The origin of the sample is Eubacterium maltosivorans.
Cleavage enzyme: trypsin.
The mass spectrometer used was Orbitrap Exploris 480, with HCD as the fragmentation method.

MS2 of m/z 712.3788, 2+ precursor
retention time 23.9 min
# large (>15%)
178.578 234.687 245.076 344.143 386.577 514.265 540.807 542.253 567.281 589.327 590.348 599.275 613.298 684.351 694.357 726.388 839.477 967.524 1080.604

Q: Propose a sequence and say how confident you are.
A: EDVLQIHEATLR, probability 99%

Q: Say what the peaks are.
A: 245.076 = b2 | 344.143 = b3 | 540.807 = y9^2 | 567.281 = b5-H2O | 589.327 = y5 | 590.348 = y10^2 | 726.388 = y6 | 839.477 = y7 | 967.524 = y8 | 1080.604 = y9

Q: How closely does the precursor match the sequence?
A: Calc. m/z 712.3806, error -2.6 ppm.

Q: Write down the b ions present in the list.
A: b2 and b3.

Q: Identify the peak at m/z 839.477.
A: The m/z 839.477 peak is y7, meaning the last 7 residues (IHEATLR), charge 1+.

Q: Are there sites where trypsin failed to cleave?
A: The peptide contains none.